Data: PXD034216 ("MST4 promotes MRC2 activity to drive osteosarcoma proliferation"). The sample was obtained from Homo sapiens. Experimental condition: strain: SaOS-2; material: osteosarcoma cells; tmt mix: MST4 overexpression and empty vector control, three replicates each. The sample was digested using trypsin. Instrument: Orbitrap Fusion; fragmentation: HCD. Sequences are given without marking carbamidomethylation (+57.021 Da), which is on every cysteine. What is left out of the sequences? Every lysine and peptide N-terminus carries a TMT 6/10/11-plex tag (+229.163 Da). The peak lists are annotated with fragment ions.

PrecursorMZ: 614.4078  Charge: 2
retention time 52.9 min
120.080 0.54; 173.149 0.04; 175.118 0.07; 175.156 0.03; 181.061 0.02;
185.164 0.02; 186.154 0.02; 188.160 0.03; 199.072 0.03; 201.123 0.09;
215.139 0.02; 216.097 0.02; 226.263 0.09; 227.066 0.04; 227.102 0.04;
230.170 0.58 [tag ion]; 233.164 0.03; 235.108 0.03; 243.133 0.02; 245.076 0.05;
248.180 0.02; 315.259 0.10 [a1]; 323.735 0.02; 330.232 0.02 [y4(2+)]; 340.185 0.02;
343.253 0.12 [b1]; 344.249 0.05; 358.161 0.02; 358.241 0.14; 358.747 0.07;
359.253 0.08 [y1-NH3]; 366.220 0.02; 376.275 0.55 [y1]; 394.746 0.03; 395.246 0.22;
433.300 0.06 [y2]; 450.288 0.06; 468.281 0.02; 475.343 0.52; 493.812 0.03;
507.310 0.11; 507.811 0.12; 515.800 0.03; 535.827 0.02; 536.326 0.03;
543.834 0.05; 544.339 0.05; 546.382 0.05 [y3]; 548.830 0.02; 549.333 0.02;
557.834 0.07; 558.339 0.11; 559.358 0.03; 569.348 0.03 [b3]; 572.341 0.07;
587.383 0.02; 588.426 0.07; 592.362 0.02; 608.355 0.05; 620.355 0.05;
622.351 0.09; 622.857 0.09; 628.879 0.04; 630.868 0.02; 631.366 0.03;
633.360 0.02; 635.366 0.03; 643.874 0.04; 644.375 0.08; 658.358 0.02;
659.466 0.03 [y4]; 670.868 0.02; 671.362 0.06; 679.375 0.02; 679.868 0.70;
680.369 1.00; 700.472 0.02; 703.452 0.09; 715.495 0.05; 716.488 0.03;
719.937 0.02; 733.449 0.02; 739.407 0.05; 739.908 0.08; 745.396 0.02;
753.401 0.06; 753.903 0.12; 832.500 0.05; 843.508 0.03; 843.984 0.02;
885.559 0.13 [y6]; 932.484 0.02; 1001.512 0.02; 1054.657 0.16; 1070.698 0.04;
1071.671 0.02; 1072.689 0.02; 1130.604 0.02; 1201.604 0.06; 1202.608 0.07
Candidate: LPEILGK, 75%; or LPELLGK, 15%
I/L variants: identical fragment masses.
Precursor neutral mass: 1226.801 Da